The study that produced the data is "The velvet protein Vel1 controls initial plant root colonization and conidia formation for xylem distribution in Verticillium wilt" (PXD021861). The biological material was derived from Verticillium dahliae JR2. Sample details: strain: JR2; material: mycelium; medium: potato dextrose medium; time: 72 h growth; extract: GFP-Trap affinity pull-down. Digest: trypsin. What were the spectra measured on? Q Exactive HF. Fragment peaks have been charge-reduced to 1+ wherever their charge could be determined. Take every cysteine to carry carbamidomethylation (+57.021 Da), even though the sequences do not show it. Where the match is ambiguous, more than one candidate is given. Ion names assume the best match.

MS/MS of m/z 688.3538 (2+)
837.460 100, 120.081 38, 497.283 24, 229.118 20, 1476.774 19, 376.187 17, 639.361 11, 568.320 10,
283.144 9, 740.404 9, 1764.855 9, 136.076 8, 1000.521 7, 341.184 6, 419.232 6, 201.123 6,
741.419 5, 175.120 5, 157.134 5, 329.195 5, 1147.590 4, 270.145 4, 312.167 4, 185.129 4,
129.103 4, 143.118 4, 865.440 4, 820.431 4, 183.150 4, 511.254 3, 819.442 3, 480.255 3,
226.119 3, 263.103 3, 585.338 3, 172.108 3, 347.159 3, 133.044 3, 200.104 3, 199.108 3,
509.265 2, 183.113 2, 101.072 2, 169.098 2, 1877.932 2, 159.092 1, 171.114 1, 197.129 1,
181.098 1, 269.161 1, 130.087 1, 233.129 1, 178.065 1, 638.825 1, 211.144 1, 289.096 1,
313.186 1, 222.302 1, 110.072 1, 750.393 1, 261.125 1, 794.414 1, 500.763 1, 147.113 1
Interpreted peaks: 837.460 (y9), 120.081 (Imm-F), 497.283 (y5), 229.118 (b2), 376.187 (b3), 639.361 (y7), 568.320 (y6), 740.404 (y8), 136.076 (Imm-Y), 1000.521 (y10), 341.184 (int. PTAA), 419.232 (y9++), 201.123 (a2), 175.120 (y1), 329.195 (y3), 1147.590 (y11), 270.145 (int. PTA), 312.167 (y3-NH3), 820.431 (y9-NH3), 819.442 (y9-H2O), 480.255 (y5-NH3), 226.119 (int. APG), 263.103 (int. DF), 199.108 (int. PT), 169.098 (int. AP), 171.114 (int. PT-CO), 181.098 (int. PT-H2O), 233.129 (int. YP-CO), 261.125 (int. YP), 500.763 (y10++)
Match: IDFYPTAAPAPGR, confident
Chemical formula: C64H94N16O18 | Calculated monoisotopic mass: 1374.6932 Da | Precursor mass error: -0.1 ppm | Matched intensity: 74% | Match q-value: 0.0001 | Protein: CRAL-TRIO domain-containing protein (BJF96_g9034, A0A2J8BSD7) | Residues: 466-478 | Precursor neutral mass: 1374.693 Da | Residues whose order the peaks leave open: I1-D2, P9-A10, P11-G12